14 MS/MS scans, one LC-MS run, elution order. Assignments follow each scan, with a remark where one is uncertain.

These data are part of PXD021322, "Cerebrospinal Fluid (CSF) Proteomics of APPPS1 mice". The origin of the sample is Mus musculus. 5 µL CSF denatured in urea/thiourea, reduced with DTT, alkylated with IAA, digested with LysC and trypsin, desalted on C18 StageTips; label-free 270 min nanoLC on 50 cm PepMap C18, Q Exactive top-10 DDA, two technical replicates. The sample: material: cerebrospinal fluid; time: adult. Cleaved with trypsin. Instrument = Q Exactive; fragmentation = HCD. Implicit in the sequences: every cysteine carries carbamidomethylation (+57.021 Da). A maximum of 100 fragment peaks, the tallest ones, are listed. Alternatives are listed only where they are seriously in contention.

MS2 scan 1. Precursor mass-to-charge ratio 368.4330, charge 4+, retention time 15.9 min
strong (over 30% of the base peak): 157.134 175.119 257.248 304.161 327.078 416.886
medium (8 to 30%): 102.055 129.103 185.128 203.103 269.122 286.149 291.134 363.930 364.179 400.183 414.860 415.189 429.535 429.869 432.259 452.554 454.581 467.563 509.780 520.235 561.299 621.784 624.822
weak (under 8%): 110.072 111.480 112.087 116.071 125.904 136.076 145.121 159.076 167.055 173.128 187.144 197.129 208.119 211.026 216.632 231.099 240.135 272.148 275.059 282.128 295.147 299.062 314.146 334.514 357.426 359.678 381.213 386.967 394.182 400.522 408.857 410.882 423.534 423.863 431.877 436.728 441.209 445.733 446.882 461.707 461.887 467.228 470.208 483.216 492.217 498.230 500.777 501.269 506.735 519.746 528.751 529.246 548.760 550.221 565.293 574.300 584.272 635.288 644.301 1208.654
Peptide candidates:
* AITEKETVEKER and a calcium ion in place of two protons (+37.947 Da), position not fixed by the fragments: 90%
Peak assignments: 175.119 = y1; 304.161 = y2; 432.259 = y3; 216.632 = y3^2; 561.299 = y4; 381.213 = y6^2; 445.733 = y7^2; 509.780 = y8^2; 429.535 = y10^3; 467.228 = y11^3; 185.128 = b2; 291.134 = b5^2; 520.235 = b9^2; 286.149 = y2-18; 208.119 = y3-17^2; 272.148 = y4-18^2; 436.728 = y7-18^2; 500.777 = y8-18^2; 501.269 = y8-17^2; 635.288 = y10-17^2; 282.128 = b5-18^2; 157.134 = a2; 363.930 = p-18^4; 364.179 = p-17^4; 102.055 = Imm-E; 112.087 = Imm-R-17

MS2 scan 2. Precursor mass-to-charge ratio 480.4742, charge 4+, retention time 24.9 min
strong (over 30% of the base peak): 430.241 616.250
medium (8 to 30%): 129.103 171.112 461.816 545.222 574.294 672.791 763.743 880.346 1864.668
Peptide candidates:
* RRPECEECGGLGSPTGR with an M+1 precursor: 60%
* something unlisted: 40%
Peak assignments: 430.241 = y4; 574.294 = y6; 616.250 = b10^2; 672.791 = b11^2; 171.112 = int GL

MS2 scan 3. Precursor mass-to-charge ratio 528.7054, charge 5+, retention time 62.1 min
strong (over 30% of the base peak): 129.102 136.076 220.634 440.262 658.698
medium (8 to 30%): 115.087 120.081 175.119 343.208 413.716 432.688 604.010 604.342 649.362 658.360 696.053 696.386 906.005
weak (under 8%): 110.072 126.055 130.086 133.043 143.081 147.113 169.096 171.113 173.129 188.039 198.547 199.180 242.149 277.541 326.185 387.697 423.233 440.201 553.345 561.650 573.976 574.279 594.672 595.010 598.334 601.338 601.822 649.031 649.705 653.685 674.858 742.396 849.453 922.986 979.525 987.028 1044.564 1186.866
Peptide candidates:
* KFISKPNEVHKHPPAVYLLPPAR with an M+1 precursor: 60%
* KFISKPN[Deamidated]EVHKHPPAVYLLPPAR: 30%
Peak assignments (best match): 175.119 = y1; 343.208 = y3; 440.262 = y4; 220.634 = y4^2; 553.345 = y5; 604.010 = b16^3; 658.360 = b17^3; 696.053 = b18^3; 326.185 = y3-17; 423.233 = y4-17; 169.096 = int PA; 171.113 = int AV; 110.072 = Imm-H; 120.081 = Imm-F; 136.076 = Imm-Y; 604.342 = b16^3 13C; 658.698 = b17^3 13C; 696.386 = b18^3 13C

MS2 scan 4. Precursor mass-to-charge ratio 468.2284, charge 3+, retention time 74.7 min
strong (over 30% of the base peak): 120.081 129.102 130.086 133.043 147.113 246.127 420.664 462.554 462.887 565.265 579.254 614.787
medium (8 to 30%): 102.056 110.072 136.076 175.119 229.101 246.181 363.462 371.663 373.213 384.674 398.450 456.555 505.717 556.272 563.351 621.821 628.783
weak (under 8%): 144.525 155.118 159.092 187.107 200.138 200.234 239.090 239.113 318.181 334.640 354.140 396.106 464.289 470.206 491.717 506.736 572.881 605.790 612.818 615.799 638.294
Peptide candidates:
* CLVEKGDVAFVK + a calcium ion in place of two protons (+37.947 Da) (site open): 90%
Peak assignments: 147.113 = y1; 246.181 = y2; 464.289 = y4; 563.351 = y5; 621.821 = y11^2; 334.640 = b5^2; 420.664 = b7^2; 470.206 = b8^2; 505.717 = b9^2; 579.254 = b10^2; 628.783 = b11^2; 129.102 = y1-18; 130.086 = y1-17; 506.736 = y9-18^2; 556.272 = y10-18^2; 612.818 = y11-18^2; 354.140 = b6-18^2; 133.043 = a1; 246.127 = a2; 462.554 = p-17^3; 318.181 = int VAF; 120.081 = Imm-F; 462.887 = p-17^3 13C

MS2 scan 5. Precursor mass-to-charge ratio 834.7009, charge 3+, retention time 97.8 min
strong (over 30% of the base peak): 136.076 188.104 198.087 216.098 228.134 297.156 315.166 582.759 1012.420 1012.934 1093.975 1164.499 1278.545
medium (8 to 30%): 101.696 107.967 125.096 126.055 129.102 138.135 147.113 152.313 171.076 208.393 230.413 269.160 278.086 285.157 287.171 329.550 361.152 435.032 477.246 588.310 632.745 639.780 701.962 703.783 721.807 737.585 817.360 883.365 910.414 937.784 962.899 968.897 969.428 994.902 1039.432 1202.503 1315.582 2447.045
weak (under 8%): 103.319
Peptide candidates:
* NTVYSSSGMCVLYECKDQTMK with an M+1 precursor: 90%
Peak assignments: 147.113 = y1; 910.414 = y7; 1202.503 = y9; 1315.582 = y10; 1012.420 = y17^2; 1093.975 = y18^2; 216.098 = b2; 315.166 = b3; 129.102 = y1-18; 198.087 = b2-18; 297.156 = b3-18; 188.104 = a2; 287.171 = a3; 361.152 = int QTM; 136.076 = Imm-Y

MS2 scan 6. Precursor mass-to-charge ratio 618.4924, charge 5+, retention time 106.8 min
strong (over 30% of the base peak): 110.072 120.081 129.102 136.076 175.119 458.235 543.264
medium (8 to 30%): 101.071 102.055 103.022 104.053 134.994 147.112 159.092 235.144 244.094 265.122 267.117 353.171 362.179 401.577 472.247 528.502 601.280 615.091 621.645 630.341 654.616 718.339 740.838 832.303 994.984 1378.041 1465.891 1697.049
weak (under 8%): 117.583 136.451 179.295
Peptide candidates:
* KNYHMYVYPVHWQFNELDQHPADR with an M+1 precursor: 60%
* something unlisted: 40%
Peak assignments: 175.119 = y1; 458.235 = y4; 362.179 = y6^2; 994.984 = y16^2; 543.264 = b4; 353.171 = y6-18^2; 244.094 = int NE; 101.071 = Imm-Q; 102.055 = Imm-E; 104.053 = Imm-M; 110.072 = Imm-H; 120.081 = Imm-F; 136.076 = Imm-Y; 159.092 = Imm-W

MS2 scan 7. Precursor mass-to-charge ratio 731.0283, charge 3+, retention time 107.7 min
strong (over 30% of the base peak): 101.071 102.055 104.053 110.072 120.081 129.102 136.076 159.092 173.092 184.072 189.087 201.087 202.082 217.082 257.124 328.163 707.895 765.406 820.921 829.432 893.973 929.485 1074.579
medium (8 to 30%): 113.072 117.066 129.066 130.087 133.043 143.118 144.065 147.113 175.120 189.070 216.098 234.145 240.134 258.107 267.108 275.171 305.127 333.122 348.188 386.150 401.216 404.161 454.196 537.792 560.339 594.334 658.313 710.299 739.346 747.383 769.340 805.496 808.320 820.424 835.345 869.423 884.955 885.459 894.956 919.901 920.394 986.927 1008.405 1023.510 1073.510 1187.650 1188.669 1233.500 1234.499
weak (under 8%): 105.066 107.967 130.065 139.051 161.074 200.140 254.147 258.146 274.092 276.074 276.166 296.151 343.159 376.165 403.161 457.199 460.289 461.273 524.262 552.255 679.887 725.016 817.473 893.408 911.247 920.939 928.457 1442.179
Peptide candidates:
* GSGMAEQDGGLIGAEEKVINSK with an M+1 precursor: 99%
Peak assignments: 147.113 = y1; 234.145 = y2; 348.188 = y3; 461.273 = y4; 560.339 = y5; 817.473 = y7; 1074.579 = y10; 537.792 = y10^2; 1187.650 = y11; 594.334 = y11^2; 707.895 = y14^2; 765.406 = y15^2; 829.432 = y16^2; 893.973 = y17^2; 929.485 = y18^2; 1023.510 = y20^2; 202.082 = b3; 333.122 = b4; 404.161 = b5; 129.102 = y1-18; 130.087 = y1-17; 820.424 = y16-18^2; 820.921 = y16-17^2; 884.955 = y17-18^2; 885.459 = y17-17^2; 184.072 = b3-18; 386.150 = b5-18; 117.066 = a2; 305.127 = a4; 376.165 = a5; 725.016 = p-17^3; 258.107 = int GAE; 343.159 = int DGGL; 101.071 = Imm-Q; 102.055 = Imm-E; 104.053 = Imm-M

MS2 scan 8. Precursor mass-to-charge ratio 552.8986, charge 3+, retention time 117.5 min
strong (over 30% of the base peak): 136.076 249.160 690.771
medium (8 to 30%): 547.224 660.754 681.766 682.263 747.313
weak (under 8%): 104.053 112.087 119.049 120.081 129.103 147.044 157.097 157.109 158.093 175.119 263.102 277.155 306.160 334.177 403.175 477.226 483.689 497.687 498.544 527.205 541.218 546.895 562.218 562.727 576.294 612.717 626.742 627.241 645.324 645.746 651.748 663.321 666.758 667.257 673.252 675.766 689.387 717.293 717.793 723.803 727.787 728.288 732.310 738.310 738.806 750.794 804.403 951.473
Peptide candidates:
* YLGAEYMQSVGNMR plus a calcium ion in place of two protons (+37.947 Da), site not determined: 90%
Peak assignments: 175.119 = y1; 306.160 = y2; 477.226 = y4; 576.294 = y5; 663.321 = y6; 626.742 = y10^2; 690.771 = y12^2; 747.313 = y13^2; 498.544 = y13^3; 277.155 = b2; 334.177 = b3; 157.109 = y1-18; 158.093 = y1-17; 403.175 = y3-17; 681.766 = y12-18^2; 682.263 = y12-17^2; 738.310 = y13-18^2; 738.806 = y13-17^2; 249.160 = a2; 546.895 = p-18^3; 547.224 = p-17^3; 129.103 = int VG-28; 157.097 = int VG; 104.053 = Imm-M; 112.087 = Imm-R-17; 136.076 = Imm-Y; 627.241 = y10^2 13C

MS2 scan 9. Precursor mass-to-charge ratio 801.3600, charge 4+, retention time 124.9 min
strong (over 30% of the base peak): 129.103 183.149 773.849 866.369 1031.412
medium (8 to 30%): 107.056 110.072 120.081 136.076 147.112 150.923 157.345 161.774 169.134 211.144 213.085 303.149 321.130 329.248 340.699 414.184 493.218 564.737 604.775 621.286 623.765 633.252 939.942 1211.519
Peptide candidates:
* RGPCWCVDPMGQPLPVSPDGQGSTQCSAR with an M+2 precursor: 60%
* something unlisted: 40%
Peak assignments: 493.218 = y4; 621.286 = y5; 866.369 = y8; 773.849 = y15^2; 1031.412 = b8; 564.737 = b9^2; 623.765 = y12-17^2

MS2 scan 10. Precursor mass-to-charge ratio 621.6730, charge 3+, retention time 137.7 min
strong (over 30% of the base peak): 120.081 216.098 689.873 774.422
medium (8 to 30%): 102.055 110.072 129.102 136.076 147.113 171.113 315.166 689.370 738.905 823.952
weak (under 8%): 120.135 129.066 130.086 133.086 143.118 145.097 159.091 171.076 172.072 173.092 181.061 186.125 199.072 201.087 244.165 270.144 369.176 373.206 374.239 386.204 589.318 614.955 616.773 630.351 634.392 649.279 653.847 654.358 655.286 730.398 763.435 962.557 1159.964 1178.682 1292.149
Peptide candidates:
* TNVAVAENTAKEFLGGLK with an M+1 precursor: 99%
Peak assignments: 147.113 = y1; 374.239 = y4; 244.165 = y5^2; 634.392 = y6; 763.435 = y7; 962.557 = y9; 653.847 = y12^2; 689.370 = y13^2; 738.905 = y14^2; 774.422 = y15^2; 823.952 = y16^2; 216.098 = b2; 315.166 = b3; 386.204 = b4; 129.102 = y1-18; 130.086 = y1-17; 730.398 = y14-17^2; 199.072 = b2-17; 369.176 = b4-17; 143.118 = int VA-28; 145.097 = int TA-28; 171.113 = int VA; 173.092 = int TA; 201.087 = int AE; 102.055 = Imm-E; 120.081 = Imm-F; 689.873 = y13^2 13C

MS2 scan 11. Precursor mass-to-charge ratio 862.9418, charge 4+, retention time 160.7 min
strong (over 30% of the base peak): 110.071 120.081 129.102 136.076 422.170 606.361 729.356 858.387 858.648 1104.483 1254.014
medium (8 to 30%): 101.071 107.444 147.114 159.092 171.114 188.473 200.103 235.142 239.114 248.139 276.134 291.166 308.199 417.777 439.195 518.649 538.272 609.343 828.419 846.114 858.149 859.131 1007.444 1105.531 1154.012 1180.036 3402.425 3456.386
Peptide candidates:
* QFYVAAQGILWNYHPEPTDPSLNSIPSFKK with an M+1 precursor: 60%
* something unlisted: 40%
Peak assignments: 147.114 = y1; 606.361 = y5; 609.343 = y11^2; 276.134 = b2; 439.195 = b3; 538.272 = b4; 129.102 = y1-18; 422.170 = b3-17; 101.071 = a1; 248.139 = a2; 171.114 = int VA; 200.103 = int AQ; 110.071 = Imm-H; 120.081 = Imm-F; 136.076 = Imm-Y; 159.092 = Imm-W

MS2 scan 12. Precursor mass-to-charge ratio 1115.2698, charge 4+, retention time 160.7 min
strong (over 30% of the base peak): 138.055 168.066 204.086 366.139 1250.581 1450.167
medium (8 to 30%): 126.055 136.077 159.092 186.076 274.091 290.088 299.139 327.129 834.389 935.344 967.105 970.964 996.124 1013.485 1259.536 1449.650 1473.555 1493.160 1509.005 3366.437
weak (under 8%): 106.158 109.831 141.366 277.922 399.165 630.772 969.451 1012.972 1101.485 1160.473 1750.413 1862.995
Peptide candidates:
* AMCGGELSEPAGVVLSPDWPQSYSPGQDCVWGLHVQEEKR with an M+2 precursor: 60%
* something unlisted: 40%
Peak assignments: 969.451 = y16^2; 1012.972 = y17^2; 1250.581 = y21^2; 1449.650 = y24^2; 1493.160 = y25^2; 935.344 = b9; 1160.473 = b12; 1259.536 = b13; 399.165 = int PDW; 136.077 = Imm-Y; 159.092 = Imm-W

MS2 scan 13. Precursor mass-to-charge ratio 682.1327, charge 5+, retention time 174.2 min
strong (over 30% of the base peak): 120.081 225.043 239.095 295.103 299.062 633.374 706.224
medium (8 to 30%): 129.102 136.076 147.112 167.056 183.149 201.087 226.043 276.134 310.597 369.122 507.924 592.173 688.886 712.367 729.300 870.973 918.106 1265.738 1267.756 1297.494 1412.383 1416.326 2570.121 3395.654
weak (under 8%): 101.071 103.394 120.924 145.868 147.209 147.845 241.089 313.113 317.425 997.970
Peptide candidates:
* CCAEANPPACYGTVLAEFQPLVEEPKNLVK with an M+2 precursor: 60%
* something unlisted: 40%
Peak assignments: 147.112 = y1; 1265.738 = y11; 633.374 = y11^2; 870.973 = y15^2; 706.224 = b6; 129.102 = y1-18; 688.886 = y12-17^2; 101.071 = Imm-Q; 120.081 = Imm-F; 136.076 = Imm-Y

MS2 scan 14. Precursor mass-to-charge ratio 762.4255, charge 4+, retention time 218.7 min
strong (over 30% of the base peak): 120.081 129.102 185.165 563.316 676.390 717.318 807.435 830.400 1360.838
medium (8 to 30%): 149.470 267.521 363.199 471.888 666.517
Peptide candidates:
* LVALNSDKNTLISPVSISMALAMLSLSTR with an M+1 precursor: 60%
* something unlisted: 40%
Peak assignments: 363.199 = y3; 563.316 = y5; 676.390 = y6; 807.435 = y7; 185.165 = a2